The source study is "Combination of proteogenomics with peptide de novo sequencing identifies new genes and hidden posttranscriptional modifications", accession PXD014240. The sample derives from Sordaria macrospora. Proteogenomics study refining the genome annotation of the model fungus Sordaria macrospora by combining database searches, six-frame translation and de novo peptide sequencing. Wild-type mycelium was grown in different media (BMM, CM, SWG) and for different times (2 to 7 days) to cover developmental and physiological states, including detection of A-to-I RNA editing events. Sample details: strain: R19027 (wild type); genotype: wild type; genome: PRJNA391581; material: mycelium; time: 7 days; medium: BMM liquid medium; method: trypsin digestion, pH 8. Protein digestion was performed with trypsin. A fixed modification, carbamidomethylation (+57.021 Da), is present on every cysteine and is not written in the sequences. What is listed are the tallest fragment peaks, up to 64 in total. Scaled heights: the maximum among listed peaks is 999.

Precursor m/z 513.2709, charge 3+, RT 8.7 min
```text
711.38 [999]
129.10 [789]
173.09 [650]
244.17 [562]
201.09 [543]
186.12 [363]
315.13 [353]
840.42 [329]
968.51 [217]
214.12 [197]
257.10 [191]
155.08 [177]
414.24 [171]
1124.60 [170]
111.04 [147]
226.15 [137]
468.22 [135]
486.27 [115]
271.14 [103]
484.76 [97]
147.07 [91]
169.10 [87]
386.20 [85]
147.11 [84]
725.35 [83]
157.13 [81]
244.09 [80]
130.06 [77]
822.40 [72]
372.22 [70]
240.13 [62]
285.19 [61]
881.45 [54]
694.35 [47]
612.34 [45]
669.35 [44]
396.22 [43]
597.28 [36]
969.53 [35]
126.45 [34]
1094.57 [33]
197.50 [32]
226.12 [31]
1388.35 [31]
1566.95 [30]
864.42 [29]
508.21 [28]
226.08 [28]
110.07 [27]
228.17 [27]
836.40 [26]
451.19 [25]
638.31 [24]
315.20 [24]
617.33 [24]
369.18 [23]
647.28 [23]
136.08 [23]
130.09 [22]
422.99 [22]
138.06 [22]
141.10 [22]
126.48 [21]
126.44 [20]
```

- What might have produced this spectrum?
  AENVGVKEPQNGAPK, secure

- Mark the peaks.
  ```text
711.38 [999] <y7>
129.10 [789] <y1-H2O>
173.09 [650] <a2>
244.17 [562] <y2>
201.09 [543] <b2>
186.12 [363] <int(NV-CO)>
315.13 [353] <b3>
840.42 [329] <y8>
968.51 [217] <y9>
214.12 [197] <int(NV)>
257.10 [191] <n/a>
155.08 [177] <n/a>
414.24 [171] <n/a>
1124.60 [170] <y11>
111.04 [147] <n/a>
226.15 [137] <y2-H2O>
468.22 [135] <int(PQNGA)>
486.27 [115] <y5>
271.14 [103] <int(NVG)>
484.76 [97] <y9 2+>
147.07 [91] <n/a>
169.10 [87] <int(AP)>
386.20 [85] <n/a>
147.11 [84] <y1>
725.35 [83] <n/a>
157.13 [81] <n/a>
244.09 [80] <int(EN)>
130.06 [77] <n/a>
822.40 [72] <y8-H2O>
372.22 [70] <y4>
240.13 [62] <n/a>
285.19 [61] <int(GVK)>
881.45 [54] <n/a>
694.35 [47] <y7-NH3>
612.34 [45] <y12 2+>
669.35 [44] <y13 2+>
396.22 [43] <n/a>
597.28 [36] <n/a>
969.53 [35] <n/a>
126.45 [34] <n/a>
1094.57 [33] <n/a>
197.50 [32] <n/a>
226.12 [31] <int(PQ)>
1388.35 [31] <n/a>
1566.95 [30] <n/a>
864.42 [29] <n/a>
508.21 [28] <n/a>
226.08 [28] <int(EN-H2O)>
110.07 [27] <n/a>
228.17 [27] <int(VK)>
836.40 [26] <n/a>
451.19 [25] <n/a>
638.31 [24] <n/a>
315.20 [24] <y3>
617.33 [24] <n/a>
369.18 [23] <n/a>
647.28 [23] <n/a>
136.08 [23] <n/a>
130.09 [22] <y1-NH3>
422.99 [22] <n/a>
138.06 [22] <n/a>
141.10 [22] <int(AP-CO)>
126.48 [21] <n/a>
126.44 [20] <n/a>
```